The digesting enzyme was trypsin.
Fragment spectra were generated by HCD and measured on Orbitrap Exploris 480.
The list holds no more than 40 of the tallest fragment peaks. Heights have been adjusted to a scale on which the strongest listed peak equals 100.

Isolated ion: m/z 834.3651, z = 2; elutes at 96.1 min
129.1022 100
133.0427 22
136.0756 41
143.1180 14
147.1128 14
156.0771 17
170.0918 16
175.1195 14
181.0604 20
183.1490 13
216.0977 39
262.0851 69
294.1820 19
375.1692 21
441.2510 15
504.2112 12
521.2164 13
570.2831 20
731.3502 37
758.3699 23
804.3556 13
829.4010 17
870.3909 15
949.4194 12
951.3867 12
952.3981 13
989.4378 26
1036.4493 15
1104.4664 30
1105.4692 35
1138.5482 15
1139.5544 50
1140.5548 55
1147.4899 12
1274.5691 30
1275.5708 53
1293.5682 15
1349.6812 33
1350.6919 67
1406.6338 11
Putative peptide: NM[Oxidation]IEQSSMPIFM[Oxidation]AH
How sure: near certain
PTMs: oxidation on M2 and oxidation on M12
Precursor mass error: +0.2 ppm
Share of listed intensity explained: 27%
Backbone bonds with an ion: 8 of 13
Observed mass: 1666.716 Da
Stretches of unproven order: N1-M2, S7-M8, P9-I10, F11-A13
Explained peaks: y1 156.0771 | y4 521.2164 | y6 731.3502 | y8 949.4194 | y9 1036.4493 | y11 1293.5682 | y12 1406.6338 | b2 262.0851 | b3 375.1692 | b4 504.2112 | b10 1147.4899 | y11-H2O 1275.5708
Probable second peptide in the scan: AGYKPGDDM[Oxidation]C[Carbamidomethyl]LGLDC[Carbamidomethyl]ASTEFFK [z=3] - y1 147.1128 | y2 294.1820 | y3 441.2510 | y6 758.3699 | b8 804.3556 | y7 829.4010 | b9 951.3867 | y8 989.4378 | y9 1104.4664 | y11 1274.5691